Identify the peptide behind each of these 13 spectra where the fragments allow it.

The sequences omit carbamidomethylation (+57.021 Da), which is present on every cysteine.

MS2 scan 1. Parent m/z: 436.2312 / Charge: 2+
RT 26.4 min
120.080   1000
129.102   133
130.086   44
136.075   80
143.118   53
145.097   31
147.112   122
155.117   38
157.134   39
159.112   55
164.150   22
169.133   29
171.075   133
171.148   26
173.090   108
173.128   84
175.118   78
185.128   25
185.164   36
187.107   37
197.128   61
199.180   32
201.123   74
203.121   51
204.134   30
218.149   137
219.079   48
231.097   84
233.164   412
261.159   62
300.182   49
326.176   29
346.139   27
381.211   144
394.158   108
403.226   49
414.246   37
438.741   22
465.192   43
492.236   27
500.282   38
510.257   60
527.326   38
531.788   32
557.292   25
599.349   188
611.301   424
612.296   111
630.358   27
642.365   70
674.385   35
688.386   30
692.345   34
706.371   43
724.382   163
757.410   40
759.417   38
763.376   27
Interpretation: FLTEYAK
How sure: very strong, 98%
Precursor error: -1.0 ppm
Matched intensity: 60%
Bond coverage: 6 of 6
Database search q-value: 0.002
Observed mass: 870.448 Da
Fragment annotation:
m/z 147.11: y1
m/z 218.15: y2
m/z 381.21: y3
m/z 510.26: y4
m/z 611.30: y5
m/z 724.38: y6
m/z 261.16: b2
m/z 129.10: y1-H2O
m/z 130.09: y1-NH3
m/z 201.12: y2-NH3
m/z 706.37: y6-H2O
m/z 233.16: a2
m/z 231.10: int. TE
m/z 394.16: int. TEY
m/z 120.08: immonium F
m/z 136.08: immonium Y

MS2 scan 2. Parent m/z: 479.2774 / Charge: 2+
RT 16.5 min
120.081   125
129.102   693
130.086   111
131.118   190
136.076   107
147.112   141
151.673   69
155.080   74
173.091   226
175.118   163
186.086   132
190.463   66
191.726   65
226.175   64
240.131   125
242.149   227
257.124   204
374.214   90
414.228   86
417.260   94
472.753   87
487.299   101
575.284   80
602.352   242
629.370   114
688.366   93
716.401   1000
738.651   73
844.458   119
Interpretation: IQSAALAQR
How sure: strong, 95%
Precursor error: -0.1 ppm
Matched intensity: 37%
Bond coverage: 6 of 8
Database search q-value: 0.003
Observed mass: 956.540 Da
Fragment annotation:
m/z 175.12: y1
m/z 374.21: y3
m/z 487.30: y4
m/z 629.37: y6
m/z 716.40: y7
m/z 844.46: y8
m/z 242.15: b2

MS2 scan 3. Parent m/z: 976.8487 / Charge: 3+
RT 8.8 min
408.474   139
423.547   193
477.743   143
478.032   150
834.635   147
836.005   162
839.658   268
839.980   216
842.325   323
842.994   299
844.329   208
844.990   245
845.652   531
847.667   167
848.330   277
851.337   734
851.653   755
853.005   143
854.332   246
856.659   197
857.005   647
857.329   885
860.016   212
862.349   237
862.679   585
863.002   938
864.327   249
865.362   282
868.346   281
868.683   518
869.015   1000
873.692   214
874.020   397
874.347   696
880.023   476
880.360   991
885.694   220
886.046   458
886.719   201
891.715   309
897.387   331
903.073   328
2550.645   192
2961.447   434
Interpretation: not identified
Observed mass: 2927.524 Da

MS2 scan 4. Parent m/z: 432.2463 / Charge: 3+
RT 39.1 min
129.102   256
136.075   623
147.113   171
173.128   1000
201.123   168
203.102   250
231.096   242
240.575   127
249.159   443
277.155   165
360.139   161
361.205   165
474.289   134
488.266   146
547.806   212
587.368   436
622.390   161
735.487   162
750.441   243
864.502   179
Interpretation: unknown
Observed mass: 1293.717 Da

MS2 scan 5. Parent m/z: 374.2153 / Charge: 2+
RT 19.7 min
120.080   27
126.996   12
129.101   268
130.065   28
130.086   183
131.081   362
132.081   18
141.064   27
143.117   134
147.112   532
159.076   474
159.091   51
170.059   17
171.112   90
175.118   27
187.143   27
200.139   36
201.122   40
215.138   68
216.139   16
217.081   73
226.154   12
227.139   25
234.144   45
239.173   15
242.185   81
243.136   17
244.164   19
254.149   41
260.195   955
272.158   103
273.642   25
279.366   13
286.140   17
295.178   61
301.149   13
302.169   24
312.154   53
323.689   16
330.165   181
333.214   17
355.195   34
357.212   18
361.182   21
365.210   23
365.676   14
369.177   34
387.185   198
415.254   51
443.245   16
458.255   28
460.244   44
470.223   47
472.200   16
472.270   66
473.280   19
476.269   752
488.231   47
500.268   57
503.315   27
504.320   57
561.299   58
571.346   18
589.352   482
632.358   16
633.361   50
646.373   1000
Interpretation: TGITDIK
How sure: moderate, 75%
Other possibilities: none of these (very weak, 25%)
Observed mass: 746.416 Da
Fragment annotation:
m/z 147.11: y1
m/z 260.20: y2
m/z 476.27: y4
m/z 589.35: y5
m/z 295.18: y5(2+)
m/z 646.37: y6
m/z 323.69: y6(2+)
m/z 159.08: b2
m/z 272.16: b3
m/z 488.23: b5
m/z 129.10: y1-H2O
m/z 130.09: y1-NH3
m/z 242.19: y2-H2O
m/z 357.21: y3-H2O
m/z 458.26: y4-H2O
m/z 571.35: y5-H2O
m/z 141.06: b2-H2O
m/z 254.15: b3-H2O
m/z 355.20: b4-H2O
m/z 470.22: b5-H2O
m/z 131.08: a2
m/z 244.16: a3
m/z 365.21: precursor-H2O(2+)
m/z 143.12: int. GI-CO
m/z 171.11: int. GI
m/z 187.14: int. IT-CO
m/z 215.14: int. IT
m/z 217.08: int. TD
m/z 312.15: int. ITD-H2O
m/z 330.17: int. ITD
m/z 387.19: int. GITD
m/z 443.25: int. ITDI

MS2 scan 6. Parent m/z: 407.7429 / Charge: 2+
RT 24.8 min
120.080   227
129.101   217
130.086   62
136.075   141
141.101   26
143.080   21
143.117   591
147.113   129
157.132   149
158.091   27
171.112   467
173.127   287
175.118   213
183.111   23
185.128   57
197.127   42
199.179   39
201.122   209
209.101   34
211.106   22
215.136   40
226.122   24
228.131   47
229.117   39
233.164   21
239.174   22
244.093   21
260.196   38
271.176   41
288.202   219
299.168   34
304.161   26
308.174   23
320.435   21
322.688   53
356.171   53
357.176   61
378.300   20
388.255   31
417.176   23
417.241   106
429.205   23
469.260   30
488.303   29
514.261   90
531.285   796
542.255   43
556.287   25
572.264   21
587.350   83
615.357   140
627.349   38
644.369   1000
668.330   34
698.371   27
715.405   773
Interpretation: VAINELR
How sure: very strong, 98%
Precursor error: +0.5 ppm
Matched intensity: 67%
Bond coverage: 6 of 6
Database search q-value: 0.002
Observed mass: 813.471 Da
Fragment annotation:
m/z 175.12: y1
m/z 288.20: y2
m/z 417.24: y3
m/z 531.29: y4
m/z 644.37: y5
m/z 322.69: y5(2+)
m/z 715.41: y6
m/z 171.11: b2
m/z 158.09: y1-NH3
m/z 271.18: y2-NH3
m/z 514.26: y4-NH3
m/z 627.35: y5-NH3
m/z 143.12: a2
m/z 157.13: int. AI-CO
m/z 185.13: int. AI
m/z 228.13: int. IN
m/z 244.09: int. NE
m/z 299.17: int. AIN
m/z 357.18: int. INE

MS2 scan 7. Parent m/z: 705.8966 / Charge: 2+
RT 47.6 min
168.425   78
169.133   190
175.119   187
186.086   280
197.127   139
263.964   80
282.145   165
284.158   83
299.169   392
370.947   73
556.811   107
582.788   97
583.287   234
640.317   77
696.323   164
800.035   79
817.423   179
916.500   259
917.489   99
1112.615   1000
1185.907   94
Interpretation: QGIPVVIQNTWR
How sure: strong, 90%
Precursor error: +0.5 ppm
Matched intensity: 71%
Bond coverage: 5 of 11
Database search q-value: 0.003
Observed mass: 1409.779 Da
Fragment annotation:
m/z 175.12: y1
m/z 817.42: y6
m/z 916.50: y7
m/z 1112.62: y9
m/z 556.81: y9(2+)
m/z 186.09: b2
m/z 299.17: b3
m/z 282.15: b3-NH3
m/z 169.13: int. PV-CO
m/z 197.13: int. PV

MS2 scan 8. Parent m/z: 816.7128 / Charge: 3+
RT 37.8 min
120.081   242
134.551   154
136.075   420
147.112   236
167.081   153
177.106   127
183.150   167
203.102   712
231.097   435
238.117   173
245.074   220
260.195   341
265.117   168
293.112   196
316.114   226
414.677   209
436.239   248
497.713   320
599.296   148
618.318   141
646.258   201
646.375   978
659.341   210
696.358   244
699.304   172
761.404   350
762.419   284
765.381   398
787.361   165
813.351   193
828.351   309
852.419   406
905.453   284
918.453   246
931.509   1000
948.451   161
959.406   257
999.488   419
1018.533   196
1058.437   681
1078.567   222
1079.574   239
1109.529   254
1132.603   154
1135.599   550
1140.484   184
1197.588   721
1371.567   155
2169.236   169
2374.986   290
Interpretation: no peptide assigned
Observed mass: 2447.117 Da

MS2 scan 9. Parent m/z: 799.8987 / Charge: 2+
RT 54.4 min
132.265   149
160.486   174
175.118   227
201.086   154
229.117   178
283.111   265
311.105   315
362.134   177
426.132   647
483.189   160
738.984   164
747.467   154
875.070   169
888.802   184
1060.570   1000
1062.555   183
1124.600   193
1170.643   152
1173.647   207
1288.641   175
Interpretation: M[+15.9949]YDLPTDQFLAIR
How sure: strong, 90%
Precursor error: +1.1 ppm
Matched intensity: 60%
Bond coverage: 4 of 12
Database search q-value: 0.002
Observed mass: 1597.783 Da
Fragment annotation:
m/z 175.12: y1
m/z 1060.57: y9
m/z 1173.65: y10
m/z 311.11: b2
m/z 426.13: b3
m/z 362.13: b3-CH4SO
m/z 283.11: a2
m/z 229.12: int. DL

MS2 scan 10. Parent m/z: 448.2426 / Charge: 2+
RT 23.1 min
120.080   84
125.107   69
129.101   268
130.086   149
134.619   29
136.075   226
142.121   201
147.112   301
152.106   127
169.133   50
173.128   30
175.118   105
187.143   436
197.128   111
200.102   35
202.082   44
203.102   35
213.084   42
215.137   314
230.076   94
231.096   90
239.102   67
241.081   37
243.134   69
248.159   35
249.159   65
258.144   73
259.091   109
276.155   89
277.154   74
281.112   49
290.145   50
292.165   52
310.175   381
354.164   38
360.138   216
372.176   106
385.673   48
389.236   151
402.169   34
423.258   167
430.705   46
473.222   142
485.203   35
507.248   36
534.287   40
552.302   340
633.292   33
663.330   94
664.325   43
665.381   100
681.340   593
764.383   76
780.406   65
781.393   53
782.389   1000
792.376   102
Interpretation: LTEELYK
How sure: very strong, 98%
Precursor error: +0.9 ppm
Matched intensity: 74%
Bond coverage: 6 of 6
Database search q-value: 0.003
Observed mass: 894.471 Da
Fragment annotation:
m/z 147.11: y1
m/z 310.18: y2
m/z 423.26: y3
m/z 552.30: y4
m/z 681.34: y5
m/z 782.39: y6
m/z 215.14: b2
m/z 473.22: b4
m/z 129.10: y1-H2O
m/z 130.09: y1-NH3
m/z 292.17: y2-H2O
m/z 534.29: y4-H2O
m/z 663.33: y5-H2O
m/z 764.38: y6-H2O
m/z 197.13: b2-H2O
m/z 187.14: a2
m/z 203.10: int. TE-CO
m/z 213.08: int. TE-H2O
m/z 231.10: int. TE
m/z 241.08: int. EE-H2O
m/z 243.13: int. EL
m/z 249.16: int. LY-CO
m/z 259.09: int. EE
m/z 277.15: int. LY
m/z 354.16: int. EEL-H2O
m/z 360.14: int. TEE
m/z 372.18: int. EEL
m/z 136.08: immonium Y

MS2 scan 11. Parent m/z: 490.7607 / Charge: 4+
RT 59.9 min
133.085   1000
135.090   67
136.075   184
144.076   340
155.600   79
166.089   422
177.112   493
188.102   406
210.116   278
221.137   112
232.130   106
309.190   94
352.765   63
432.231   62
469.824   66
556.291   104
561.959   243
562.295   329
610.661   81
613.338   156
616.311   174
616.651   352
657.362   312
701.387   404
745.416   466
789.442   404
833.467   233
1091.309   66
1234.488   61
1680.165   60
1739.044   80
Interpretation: unknown
Observed mass: 1959.014 Da

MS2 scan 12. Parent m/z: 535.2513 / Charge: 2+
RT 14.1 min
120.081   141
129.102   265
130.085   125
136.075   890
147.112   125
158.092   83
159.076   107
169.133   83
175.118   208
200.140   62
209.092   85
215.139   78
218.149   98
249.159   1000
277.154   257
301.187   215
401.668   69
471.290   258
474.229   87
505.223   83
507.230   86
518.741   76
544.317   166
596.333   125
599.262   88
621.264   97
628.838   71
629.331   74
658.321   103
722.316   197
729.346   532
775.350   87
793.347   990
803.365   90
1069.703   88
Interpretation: YIATM[+15.9949]SPDR
How sure: strong, 90%
Precursor error: -2.8 ppm
Matched intensity: 60%
Bond coverage: 5 of 8
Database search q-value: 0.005
Observed mass: 1068.488 Da
Fragment annotation:
m/z 175.12: y1
m/z 474.23: y4
m/z 621.26: y5
m/z 722.32: y6
m/z 793.35: y7
m/z 277.15: b2
m/z 158.09: y1-NH3
m/z 729.35: y7-CH4SO
m/z 249.16: a2
m/z 136.08: immonium Y

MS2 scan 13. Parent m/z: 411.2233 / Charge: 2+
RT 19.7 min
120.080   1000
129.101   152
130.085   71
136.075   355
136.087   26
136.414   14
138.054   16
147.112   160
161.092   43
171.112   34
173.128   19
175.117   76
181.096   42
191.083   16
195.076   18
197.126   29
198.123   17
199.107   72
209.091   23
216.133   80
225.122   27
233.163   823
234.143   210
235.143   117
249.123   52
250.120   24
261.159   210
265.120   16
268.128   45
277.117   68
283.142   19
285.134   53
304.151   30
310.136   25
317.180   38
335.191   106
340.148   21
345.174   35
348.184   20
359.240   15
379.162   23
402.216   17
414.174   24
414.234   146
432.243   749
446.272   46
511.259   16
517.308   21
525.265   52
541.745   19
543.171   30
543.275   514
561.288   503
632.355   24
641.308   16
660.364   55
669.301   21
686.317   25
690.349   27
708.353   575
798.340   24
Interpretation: LFEPTSK
How sure: very strong, 98%
Precursor error: -1.2 ppm
Matched intensity: 79%
Bond coverage: 6 of 6
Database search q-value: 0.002
Observed mass: 820.432 Da
Fragment annotation:
m/z 147.11: y1
m/z 234.14: y2
m/z 335.19: y3
m/z 432.24: y4
m/z 561.29: y5
m/z 708.35: y6
m/z 261.16: b2
m/z 129.10: y1-H2O
m/z 130.09: y1-NH3
m/z 216.13: y2-H2O
m/z 317.18: y3-H2O
m/z 414.23: y4-H2O
m/z 543.28: y5-H2O
m/z 690.35: y6-H2O
m/z 233.16: a2
m/z 402.22: precursor-H2O(2+)
m/z 171.11: int. PT-CO
m/z 181.10: int. PT-H2O
m/z 199.11: int. PT
m/z 249.12: int. FE-CO
m/z 277.12: int. FE
m/z 120.08: immonium F

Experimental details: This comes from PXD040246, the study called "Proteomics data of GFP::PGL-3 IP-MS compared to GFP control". The sample material stems from Caenorhabditis elegans. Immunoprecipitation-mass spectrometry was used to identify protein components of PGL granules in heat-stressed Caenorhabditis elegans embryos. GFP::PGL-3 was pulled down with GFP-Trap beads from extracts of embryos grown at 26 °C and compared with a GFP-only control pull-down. Sample details: material: embryos; treatment: heat stress (26 °C); extract: GFP-Trap immunoprecipitation. Digestion enzyme: trypsin. Mass spectrometer Orbitrap Exploris 480, fragmentation HCD.